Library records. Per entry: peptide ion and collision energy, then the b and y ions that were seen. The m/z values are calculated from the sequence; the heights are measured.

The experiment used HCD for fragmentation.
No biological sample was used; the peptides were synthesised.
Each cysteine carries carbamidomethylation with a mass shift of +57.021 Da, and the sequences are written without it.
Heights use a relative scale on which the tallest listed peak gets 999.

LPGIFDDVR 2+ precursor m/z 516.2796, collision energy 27
175.1190:10 [y1]
211.1441:60 [b2]
268.1656:90 [b3]
274.1874:320 [y2]
381.2496:40 [b4]
389.2143:20 [y3]
459.7376:999 [y8++]
504.2412:30 [y4]
651.3097:210 [y5]
758.3719:110 [b7]
764.3937:40 [y6]
821.4152:280 [y7]
918.4680:110 [y8]

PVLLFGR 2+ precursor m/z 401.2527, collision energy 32
175.1190:90 [y1]
197.1284:310 [b2]
232.1404:60 [y2]
310.2125:60 [b3]
379.2088:210 [y3]
492.2929:340 [y4]
605.3770:999 [y5]
704.4454:490 [y6]

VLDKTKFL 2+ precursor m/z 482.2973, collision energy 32
132.1019:140 [y1]
213.1598:300 [b2]
279.1703:230 [y2]
318.7076:50 [y5++]
328.1867:70 [b3]
376.2211:200 [y6++]
407.2653:230 [y3]
416.7500:130 [b7++]
432.7631:480 [y7++]
456.2816:70 [b4]
508.3130:200 [y4]
557.3293:120 [b5]
636.4079:290 [y5]
685.4243:90 [b6]
751.4349:999 [y6]
832.4927:60 [b7]
864.5189:400 [y7]

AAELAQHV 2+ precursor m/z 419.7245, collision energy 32
118.0863:60 [y1]
143.0815:689 [b2]
227.6241:60 [y4++]
255.1452:999 [y2]
272.1241:250 [b3]
383.2037:170 [y3]
384.2060:30 [y7++]
385.2082:40 [b4]
454.2408:589 [y4]
567.3250:480 [y5]
696.3675:360 [y6]
767.4046:80 [y7]

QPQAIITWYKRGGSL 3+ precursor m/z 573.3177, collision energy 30
226.1186:54 [b2]
309.1901:27 [y6++]
390.7218:81 [y7++]
483.7614:243 [y8++]
489.2780:108 [y5]
534.2853:621 [y9++]
590.8273:999 [y10++]
617.3729:189 [y6]
647.3693:594 [y11++]
682.8879:702 [y12++]
746.9172:378 [y13++]
780.4363:297 [y7]
795.4435:54 [y14++]
966.5156:216 [y8]
1067.5632:216 [y9]
1180.6473:54 [y10]

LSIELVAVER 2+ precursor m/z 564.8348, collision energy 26
175.1190:50 [y1]
201.1234:340 [b2]
304.1616:90 [y2]
314.2074:50 [b3]
343.7134:20 [y6++]
403.2299:200 [y3]
443.2500:320 [b4]
464.7767:260 [y8++]
474.2671:669 [y4]
508.2928:20 [y9++]
556.3341:150 [b5]
573.3355:849 [y5]
655.4025:70 [b6]
686.4196:809 [y6]
726.4396:30 [b7]
815.4622:999 [y7]
928.5462:440 [y8]
1015.5782:370 [y9]

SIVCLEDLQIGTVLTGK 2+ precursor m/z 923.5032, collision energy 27
147.1128:40 [y1]
201.1234:509 [b2]
204.1343:280 [y2]
300.1918:240 [b3]
305.1819:450 [y3]
418.2660:509 [y4]
460.2224:250 [b4]
517.3344:160 [y5]
573.3065:140 [b5]
618.3821:130 [y6]
675.4036:999 [y7]
702.3491:90 [b6]
773.9109:200 [y14++]
788.4876:599 [y8]
817.3760:160 [b7]
823.4451:200 [y15++]
916.5462:549 [y9]
930.4601:140 [b8]
1029.6302:330 [y10]
1058.5187:130 [b9]
1144.6572:629 [y11]
1171.6028:170 [b10]
1228.6241:30 [b11]
1273.6998:939 [y12]
1329.6719:30 [b12]
1386.7838:529 [y13]
1428.7402:10 [b13]
1541.8243:10 [b14]
1546.8146:400 [y14]
1645.8829:90 [y15]

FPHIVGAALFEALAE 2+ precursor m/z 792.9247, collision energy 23
148.0604:50 [y1]
219.0975:170 [y2]
332.1816:80 [y3]
403.2187:40 [y4]
453.7634:20 [b9++]
495.2714:20 [b4]
527.2977:50 [b10++]
532.2613:60 [y5]
591.8190:300 [b11++]
594.3398:40 [b5]
627.3375:979 [b12++]
679.3297:20 [y6]
683.8795:480 [b13++]
719.3981:330 [b14++]
722.3984:50 [b7]
793.4355:999 [b8]
863.4509:10 [y8]
906.5196:110 [b9]
1053.5880:80 [b10]
1182.6306:90 [b11]
1253.6677:230 [b12]
1366.7518:80 [b13]

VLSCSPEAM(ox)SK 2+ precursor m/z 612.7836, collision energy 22
213.1598:714 [b2]
300.1918:190 [b3]
452.2173:48 [y4]
460.2224:48 [b4]
506.7073:619 [y9++]
547.2545:95 [b5]
563.2494:190 [y10++]
678.3127:428 [y6]
765.3447:333 [y7]
925.3754:190 [y8]
1012.4074:999 [y9]

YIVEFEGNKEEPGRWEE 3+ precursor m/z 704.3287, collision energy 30
148.0604:80 [y1]
277.1547:549 [b2]
376.2231:50 [b3]
387.1825:90 [y6++]
463.1823:20 [y3]
505.2657:30 [b4]
580.2725:30 [y9++]
637.2940:10 [y10++]
665.8047:120 [y11++]
676.3049:50 [y5]
730.3260:130 [y12++]
773.3577:549 [y6]
803.8602:370 [y13++]
868.3815:290 [y14++]
902.4003:150 [y7]
917.9158:999 [y15++]
974.4578:100 [y16++]
1031.4429:110 [y8]
1159.5378:40 [y9]
1273.5808:20 [y10]
1330.6022:50 [y11]
1459.6448:20 [y12]

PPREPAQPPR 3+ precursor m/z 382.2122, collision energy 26
175.1190:40 [y1]
185.1159:30 [y3++]
240.6319:30 [b4++]
272.1717:20 [y2]
289.1583:20 [b5++]
324.6768:60 [b6++]
333.1901:60 [y6++]
351.2139:20 [b3]
369.2245:240 [y3]
388.7061:100 [b7++]
475.7620:20 [y8++]
480.2565:40 [b4]
497.2831:50 [y4]
524.2883:999 [y9++]
568.3202:20 [y5]
648.3464:80 [b6]
665.3729:30 [y6]
776.4050:20 [b7]